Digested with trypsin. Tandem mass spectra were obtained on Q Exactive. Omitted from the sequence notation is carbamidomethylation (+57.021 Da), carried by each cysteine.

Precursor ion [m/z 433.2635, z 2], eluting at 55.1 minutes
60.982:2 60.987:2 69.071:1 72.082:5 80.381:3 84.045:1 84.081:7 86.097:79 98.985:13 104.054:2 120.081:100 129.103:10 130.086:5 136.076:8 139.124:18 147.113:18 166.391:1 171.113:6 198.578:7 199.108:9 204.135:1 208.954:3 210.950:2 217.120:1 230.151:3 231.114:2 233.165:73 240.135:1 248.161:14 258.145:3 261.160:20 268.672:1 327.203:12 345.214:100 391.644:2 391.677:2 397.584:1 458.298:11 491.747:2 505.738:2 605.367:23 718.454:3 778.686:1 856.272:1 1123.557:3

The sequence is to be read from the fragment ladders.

Precursor (2+) at m/z 433.2635: neutral mass 864.512 Da.

y-ion ladder, read starting at the C-terminus, from H2O plus a proton (19.018):
y1 147.113: +128.095 = K
y2 248.161: +101.048 = T
y3 345.214: +97.053 = P
y4 458.298: +113.084 = L/I
y5 605.367: +147.069 = F
y6 718.454: +113.087 = L/I
What is left from the last y ion to MH+: 147.07 = F

Result: FIFLPTK, 864.511 Da (calculated). Caveat: nothing in these steps tells L from I.

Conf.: 99%
Matched peaks: y_3 = 345.214 | immonium F = 120.081 | immonium L/I = 86.097 | a_2 = 233.165 | y_5 = 605.367 | b_2 = 261.160 | y_1 = 147.113 | y_2 = 248.161 | y_3-H2O = 327.203 | y_4 = 458.298 | y_1-H2O = 129.103 | int(PT) = 199.108 | immonium K-NH3 = 84.081 | int(PT-CO) = 171.113 | y_1-NH3 = 130.086 | y_2-H2O = 230.151 | y_6 = 718.454